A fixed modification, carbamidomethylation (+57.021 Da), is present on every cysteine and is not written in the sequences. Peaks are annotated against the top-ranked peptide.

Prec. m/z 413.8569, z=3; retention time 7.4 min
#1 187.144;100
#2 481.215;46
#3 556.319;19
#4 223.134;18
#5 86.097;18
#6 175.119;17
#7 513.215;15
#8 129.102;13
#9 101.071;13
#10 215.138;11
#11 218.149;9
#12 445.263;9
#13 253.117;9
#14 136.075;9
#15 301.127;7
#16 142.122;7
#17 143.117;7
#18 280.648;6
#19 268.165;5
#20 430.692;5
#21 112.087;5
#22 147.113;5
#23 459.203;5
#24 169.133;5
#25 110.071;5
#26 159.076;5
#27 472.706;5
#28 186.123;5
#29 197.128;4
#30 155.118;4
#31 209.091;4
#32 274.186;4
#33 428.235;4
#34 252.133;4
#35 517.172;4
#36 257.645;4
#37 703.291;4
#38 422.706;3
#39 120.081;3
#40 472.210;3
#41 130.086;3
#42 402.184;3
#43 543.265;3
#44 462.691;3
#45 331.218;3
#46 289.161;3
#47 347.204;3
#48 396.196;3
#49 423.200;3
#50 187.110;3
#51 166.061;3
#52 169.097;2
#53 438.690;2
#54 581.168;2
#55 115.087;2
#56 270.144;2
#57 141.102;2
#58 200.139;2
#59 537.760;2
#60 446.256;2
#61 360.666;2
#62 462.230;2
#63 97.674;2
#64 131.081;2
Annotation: 175.119 -> y1+ +R, 331.218 -> y2+ +R, 445.263 -> y3+ +N, 223.134 -> y3++, 280.648 -> y4++ +N(+0.98), 360.666 -> y5++ +C, 462.691 -> y7++ +GM(+15.99), 513.215 -> y8++ +T, 215.138 -> b2+ +TI, 428.235 -> y3-NH3+, 543.265 -> y4-NH3+, 703.291 -> y5-NH3+, 430.692 -> y7-CH4SO++, 481.215 -> y8-CH4SO++, 197.128 -> b2-H2O+, 187.144 -> a2+, 131.081 -> int. TG-CO, 159.076 -> int. TG, 86.097 -> immonium L/I, 112.087 -> immonium R-NH3
Call: TITGM(+15.99)CN(+0.98)NRR 99%
Mods: oxidation on M5 and deamidation on N7
Calculated monoisotopic mass: 1238.5496 Da
Error: -0.6 ppm
Explained intensity: 57%
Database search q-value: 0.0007
Protein: Myeloperoxidase (MPO, P05164)
Neutral mass: 1238.549 Da
Order not fixed by the main ion series: T1-I2, G4-M5

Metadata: Species sampled: Homo sapiens. The sample: material: dental calculus (archaeological). Proteins were proteolysed with trypsin. Instrument: Q Exactive Plus (fragmentation by HCD).